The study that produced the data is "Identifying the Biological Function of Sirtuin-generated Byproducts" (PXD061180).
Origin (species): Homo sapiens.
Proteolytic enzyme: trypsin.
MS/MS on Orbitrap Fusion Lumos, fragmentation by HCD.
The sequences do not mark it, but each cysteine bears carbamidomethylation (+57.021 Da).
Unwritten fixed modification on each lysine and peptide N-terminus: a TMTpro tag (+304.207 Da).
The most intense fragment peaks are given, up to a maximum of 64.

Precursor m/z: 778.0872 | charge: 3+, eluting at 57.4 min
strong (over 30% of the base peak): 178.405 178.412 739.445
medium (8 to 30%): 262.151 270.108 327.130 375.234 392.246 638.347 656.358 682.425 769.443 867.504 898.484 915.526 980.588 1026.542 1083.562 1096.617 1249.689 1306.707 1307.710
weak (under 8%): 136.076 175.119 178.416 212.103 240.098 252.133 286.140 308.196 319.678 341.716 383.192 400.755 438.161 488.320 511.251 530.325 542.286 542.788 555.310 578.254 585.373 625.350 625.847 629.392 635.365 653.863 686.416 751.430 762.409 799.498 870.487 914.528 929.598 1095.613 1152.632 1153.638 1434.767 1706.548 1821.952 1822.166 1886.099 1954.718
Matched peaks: 175.119 is y1 +R, 262.151 is y2 +S, 375.234 is y3 +I, 488.320 is y4 +I, 585.373 is y5 +P, 682.425 is y6 +P, 341.716 is y6²⁺, 739.445 is y7 +G, 867.504 is y8 +Q, 980.588 is y9 +L, 1095.613 is y10 +D, 1152.632 is y11 +G, 1249.689 is y12 +P, 625.350 is y12²⁺, 1306.707 is y13 +G, 653.863 is y13²⁺, 1434.767 is y14 +Q, 392.246 is b1 +S, 555.310 is b2 +Y, 656.358 is b3 +T, 769.443 is b4 +L, 898.484 is b5 +E, 1026.542 is b6 +Q, 1083.562 is b7 +G, 638.347 is b3-H2O, 751.430 is b4-H2O, 870.487 is a5, 212.103 is GPG internal, 252.133 is GPP internal, 270.108 is PGD internal, 286.140 is GDL internal, 308.196 is PPI internal, 327.130 is GPGD internal, 383.192 is PGDL internal, 511.251 is PGDLQ internal, 136.076 is Y immonium, 625.847 is y12²⁺+i, 1153.638 is y11+i, 1307.710 is y13+i
Rank 1: SYTLEQGPGDLQGPPIISR
Confidence: near certain, 99%
Not ruled out: -
Mods: only the fixed ones
Theoretical neutral mass: 2331.2395 Da
Mass error: +0.1 ppm
Bond coverage: 18 of 18
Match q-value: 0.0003
Source protein: Disintegrin and metalloproteinase domain-containing protein 15 (ADAM15, Q13444)
Taxon: Homo sapiens
Measured neutral mass: 2331.240 Da
Residues the ladder does not order: none